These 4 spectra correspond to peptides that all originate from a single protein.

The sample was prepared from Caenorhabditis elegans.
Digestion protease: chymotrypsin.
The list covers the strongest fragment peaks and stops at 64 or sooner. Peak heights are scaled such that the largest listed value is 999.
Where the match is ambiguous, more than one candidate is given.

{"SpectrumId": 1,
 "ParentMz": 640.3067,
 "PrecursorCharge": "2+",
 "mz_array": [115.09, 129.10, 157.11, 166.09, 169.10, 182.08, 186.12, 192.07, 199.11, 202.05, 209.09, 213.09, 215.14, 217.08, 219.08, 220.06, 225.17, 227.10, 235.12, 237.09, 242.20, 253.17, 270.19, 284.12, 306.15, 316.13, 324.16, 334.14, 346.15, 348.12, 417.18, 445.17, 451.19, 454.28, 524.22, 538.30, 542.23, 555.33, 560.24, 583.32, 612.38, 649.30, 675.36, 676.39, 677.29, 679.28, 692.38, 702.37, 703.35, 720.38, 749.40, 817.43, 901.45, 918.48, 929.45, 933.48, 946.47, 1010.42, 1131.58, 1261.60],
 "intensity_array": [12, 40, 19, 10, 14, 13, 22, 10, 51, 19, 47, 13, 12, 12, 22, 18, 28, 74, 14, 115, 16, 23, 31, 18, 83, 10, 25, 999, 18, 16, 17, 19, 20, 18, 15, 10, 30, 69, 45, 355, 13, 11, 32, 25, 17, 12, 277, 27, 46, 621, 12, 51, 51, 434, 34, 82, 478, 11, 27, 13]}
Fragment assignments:
mz,ion
199.11,int(PE-CO)
209.09,int(PE-H2O)
217.08,int(SE)
227.10,int(PE)
235.12,int(HP)
237.09,y1
242.20,a2
253.17,b2-NH3
270.19,b2
306.15,int(PEP-H2O)
316.13,y2-H2O
324.16,int(PEP)
334.14,y2
445.17,y3-H2O
451.19,int(PSEH)
454.28,b4
542.23,y4-H2O
555.33,a5
560.24,y4
583.32,b5
677.29,int(PSEHPE)
679.28,y5-H2O
692.38,a6
702.37,b6-H2O
703.35,b6-NH3
720.38,b6
817.43,b7
918.48,a8
929.45,b8-NH3
946.47,b8
1010.42,y8
Call: RLPSEHPEPW(+31.99) [90%]

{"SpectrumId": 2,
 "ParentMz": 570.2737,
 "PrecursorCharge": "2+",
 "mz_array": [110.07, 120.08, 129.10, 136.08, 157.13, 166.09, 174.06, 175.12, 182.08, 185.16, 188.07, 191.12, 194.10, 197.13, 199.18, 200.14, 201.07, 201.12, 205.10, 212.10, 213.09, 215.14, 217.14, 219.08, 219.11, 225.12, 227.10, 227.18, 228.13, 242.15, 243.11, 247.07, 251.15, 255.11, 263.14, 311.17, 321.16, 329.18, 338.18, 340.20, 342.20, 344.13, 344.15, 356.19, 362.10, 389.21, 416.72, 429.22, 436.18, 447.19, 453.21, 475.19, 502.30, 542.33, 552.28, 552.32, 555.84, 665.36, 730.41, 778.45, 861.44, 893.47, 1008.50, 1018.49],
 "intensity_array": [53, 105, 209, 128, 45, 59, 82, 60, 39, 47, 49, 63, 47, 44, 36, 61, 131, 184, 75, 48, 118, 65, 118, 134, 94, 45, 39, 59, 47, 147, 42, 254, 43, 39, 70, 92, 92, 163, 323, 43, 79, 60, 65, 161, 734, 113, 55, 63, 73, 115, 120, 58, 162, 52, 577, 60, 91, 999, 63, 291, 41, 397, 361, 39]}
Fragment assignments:
mz,ion
136.08,Y immonium
182.08,y1
199.18,int(IL-CO)
219.08,a2
227.18,int(IL)
247.07,b2
321.16,y2-NH3
338.18,y2
342.20,int(DIL)
344.15,int(DDI)
362.10,b3
436.18,y3-NH3
447.19,a4
453.21,y3
475.19,b4
552.28,y4
665.36,y5
778.45,y6
893.47,y7
1008.50,y8
Call: MDDILVDRY [99%]

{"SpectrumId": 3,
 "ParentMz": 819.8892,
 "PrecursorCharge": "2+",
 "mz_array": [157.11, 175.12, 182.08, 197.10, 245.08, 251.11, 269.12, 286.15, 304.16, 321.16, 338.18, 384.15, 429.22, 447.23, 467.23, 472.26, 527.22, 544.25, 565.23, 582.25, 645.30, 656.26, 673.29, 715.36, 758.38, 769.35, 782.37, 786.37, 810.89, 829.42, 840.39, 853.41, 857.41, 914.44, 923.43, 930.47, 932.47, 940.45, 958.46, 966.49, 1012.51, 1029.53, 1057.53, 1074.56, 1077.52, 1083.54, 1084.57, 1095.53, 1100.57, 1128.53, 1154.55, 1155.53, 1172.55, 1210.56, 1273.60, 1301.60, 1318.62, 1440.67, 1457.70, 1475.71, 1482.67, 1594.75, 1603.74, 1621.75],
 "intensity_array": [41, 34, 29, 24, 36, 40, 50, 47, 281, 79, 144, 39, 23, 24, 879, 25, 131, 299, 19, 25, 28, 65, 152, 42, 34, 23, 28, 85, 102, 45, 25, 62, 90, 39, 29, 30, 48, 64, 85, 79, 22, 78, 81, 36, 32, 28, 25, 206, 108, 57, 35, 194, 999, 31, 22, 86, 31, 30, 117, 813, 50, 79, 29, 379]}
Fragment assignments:
mz,ion
182.08,y1
197.10,b2-NH3
245.08,int(DE)
286.15,int(ER)
321.16,y2-NH3
338.18,y2
429.22,b4
467.23,y3
527.22,b5-NH3
544.25,b5
565.23,y4-NH3
582.25,y4
645.30,a6
656.26,b6-NH3
673.29,b6
758.38,a7
769.35,b7-NH3
782.37,y6
786.37,b7
810.89,parent-H2O²⁺
829.42,a8
840.39,b8-NH3
853.41,y7
857.41,b8
930.47,a9
940.45,b9-H2O
958.46,b9
966.49,y8
1029.53,a10
1057.53,b10
1077.52,y9-H2O
1095.53,y9
1154.55,b11-H2O
1155.53,b11-NH3
1172.55,b11
1210.56,y10
1273.60,a12
1301.60,b12
1440.67,b13-NH3
1457.70,b13
1482.67,y13
Call: RGNTDEIATVDERY [99%]

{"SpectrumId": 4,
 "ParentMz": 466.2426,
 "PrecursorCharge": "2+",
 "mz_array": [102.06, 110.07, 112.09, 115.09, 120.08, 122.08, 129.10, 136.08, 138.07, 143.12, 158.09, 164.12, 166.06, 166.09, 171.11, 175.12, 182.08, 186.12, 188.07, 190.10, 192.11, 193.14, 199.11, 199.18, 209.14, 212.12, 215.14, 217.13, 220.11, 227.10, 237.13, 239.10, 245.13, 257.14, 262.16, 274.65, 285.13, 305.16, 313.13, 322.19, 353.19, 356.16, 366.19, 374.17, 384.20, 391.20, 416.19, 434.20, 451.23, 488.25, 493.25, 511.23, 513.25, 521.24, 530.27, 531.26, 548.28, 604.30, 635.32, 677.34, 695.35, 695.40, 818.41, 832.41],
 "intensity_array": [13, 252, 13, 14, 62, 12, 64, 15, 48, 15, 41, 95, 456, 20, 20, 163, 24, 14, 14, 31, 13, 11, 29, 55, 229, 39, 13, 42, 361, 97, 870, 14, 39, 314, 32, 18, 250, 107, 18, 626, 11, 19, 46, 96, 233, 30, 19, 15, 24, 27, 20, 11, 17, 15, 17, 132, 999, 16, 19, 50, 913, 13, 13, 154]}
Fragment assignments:
mz,ion
102.06,E immonium
110.07,H immonium
112.09,R-NH3 immonium
120.08,F immonium
158.09,y1-NH3
175.12,y1
199.11,int(PE-CO)
209.14,a2
217.13,int(FP-CO)
227.10,int(PE)
237.13,b2
245.13,int(FP)
257.14,int(HF-CO)
274.65,y4²⁺
285.13,int(HF)
305.16,y2-NH3
322.19,y2
356.16,int(FPE-H2O)
366.19,b3-H2O
374.17,int(FPE)
384.20,b3
434.20,y3-NH3
451.23,y3
511.23,int(HFPE)
521.24,int(FPEF)
530.27,y4-H2O
531.26,y4-NH3
548.28,y4
677.34,y5-H2O
695.35,y5
832.41,y6
Call: VHFPEFR [99%]

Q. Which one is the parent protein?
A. NADH dehydrogenase [ubiquinone] 1 alpha subcomplex subunit 10, mitochondrial (nuo-4, Q21233).

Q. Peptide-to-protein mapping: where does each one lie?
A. RLPSEHPEPW (38-47), VHFPEFR (99-105), MDDILVDRY (106-114), RGNTDEIATVDERY (240-253).

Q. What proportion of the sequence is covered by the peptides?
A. They account for 40 of the protein's 436 residues (9%).